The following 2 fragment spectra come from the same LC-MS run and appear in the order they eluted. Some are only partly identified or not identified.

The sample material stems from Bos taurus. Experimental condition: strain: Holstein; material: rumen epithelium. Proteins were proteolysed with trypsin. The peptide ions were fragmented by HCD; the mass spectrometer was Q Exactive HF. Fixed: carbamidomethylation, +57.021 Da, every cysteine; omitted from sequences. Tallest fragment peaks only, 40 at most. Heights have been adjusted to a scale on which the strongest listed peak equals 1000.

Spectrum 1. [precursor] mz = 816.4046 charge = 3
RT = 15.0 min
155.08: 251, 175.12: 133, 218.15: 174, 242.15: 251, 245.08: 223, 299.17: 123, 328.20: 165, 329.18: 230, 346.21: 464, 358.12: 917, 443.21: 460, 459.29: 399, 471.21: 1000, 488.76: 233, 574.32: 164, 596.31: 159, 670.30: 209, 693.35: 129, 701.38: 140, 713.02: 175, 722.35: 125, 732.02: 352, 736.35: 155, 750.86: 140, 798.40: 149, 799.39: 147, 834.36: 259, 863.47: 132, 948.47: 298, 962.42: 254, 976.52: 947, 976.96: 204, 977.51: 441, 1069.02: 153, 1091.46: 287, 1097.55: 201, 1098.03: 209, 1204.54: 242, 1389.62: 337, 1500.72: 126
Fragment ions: 175.12 = y1 +R; 596.31 = y6; 863.47 = y9 +GPI; 976.52 = y10 +P[Oxidation]; 488.76 = y10²⁺; 693.35 = y15²⁺; 1500.72 = y16 +D; 750.86 = y16²⁺; 948.47 = y20²⁺; 1069.02 = y23²⁺ +PSG; 732.02 = y24³⁺ +G; 155.08 = b2 +GP; 736.35 = b17²⁺; 299.17 = internal-P[Oxidation]GK
Putative peptide: GPVGPSGPP[Oxidation]GKDGASGHP[Oxidation]GPIGPP[Oxidation]GPR
ID confidence: long shot, 30%
Not ruled out: other [likely, 70%]

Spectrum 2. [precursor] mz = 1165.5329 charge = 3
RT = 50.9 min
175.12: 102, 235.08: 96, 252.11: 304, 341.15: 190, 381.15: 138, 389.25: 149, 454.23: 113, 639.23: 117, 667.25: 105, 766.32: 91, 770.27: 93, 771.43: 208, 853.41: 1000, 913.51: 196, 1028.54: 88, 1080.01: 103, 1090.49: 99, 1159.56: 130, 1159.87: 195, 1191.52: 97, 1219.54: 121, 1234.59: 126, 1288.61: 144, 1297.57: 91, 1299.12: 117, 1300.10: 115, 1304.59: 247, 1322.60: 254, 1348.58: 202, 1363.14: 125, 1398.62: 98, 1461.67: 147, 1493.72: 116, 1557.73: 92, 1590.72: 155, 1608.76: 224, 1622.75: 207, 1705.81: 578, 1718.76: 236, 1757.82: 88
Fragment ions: none made
Putative peptide: no reliable match